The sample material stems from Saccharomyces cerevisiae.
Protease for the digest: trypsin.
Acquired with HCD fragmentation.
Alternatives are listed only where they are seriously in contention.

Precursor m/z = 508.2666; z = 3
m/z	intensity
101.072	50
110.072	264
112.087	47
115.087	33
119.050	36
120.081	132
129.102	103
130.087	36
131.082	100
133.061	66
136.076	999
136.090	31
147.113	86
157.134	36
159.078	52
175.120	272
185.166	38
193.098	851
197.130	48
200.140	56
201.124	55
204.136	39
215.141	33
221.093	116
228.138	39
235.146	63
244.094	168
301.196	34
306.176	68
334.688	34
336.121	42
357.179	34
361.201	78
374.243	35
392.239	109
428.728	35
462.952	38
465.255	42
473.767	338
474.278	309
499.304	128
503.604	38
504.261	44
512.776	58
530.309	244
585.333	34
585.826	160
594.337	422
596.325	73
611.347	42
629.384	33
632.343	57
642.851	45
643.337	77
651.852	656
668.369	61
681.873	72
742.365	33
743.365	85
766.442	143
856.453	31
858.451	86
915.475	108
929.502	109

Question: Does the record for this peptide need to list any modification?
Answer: None.

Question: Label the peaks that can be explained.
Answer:
ion	m/z
y1 +R	175.120
y4 +PLN	499.304
y7^2 +GAR	392.239
y8^2 +Y	473.767
y9^2 +L	530.309
y10^2 +Q	594.337
y11^2 +D	651.852
b2 +GY	221.093
b3 +D	336.121
y7-NH3	766.442
y8-NH3	929.502
y8-NH3^2	465.255
y10-NH3^2	585.826
y11-H2O^2	642.851
y11-NH3^2	643.337
a2	193.098
internal-LN-CO	200.140
internal-LN	228.138
internal-DQ	244.094
internal-DQL	357.179
immonium Q	101.072
immonium R-NH3	112.087
immonium Y	136.076

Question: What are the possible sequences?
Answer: GYDQLYGARPLNR, probability 99%

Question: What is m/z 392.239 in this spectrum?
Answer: m/z 392.239: y7^2, the last 7 residues (GARPLNR), charge 2+.

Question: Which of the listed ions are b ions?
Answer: b2 and b3.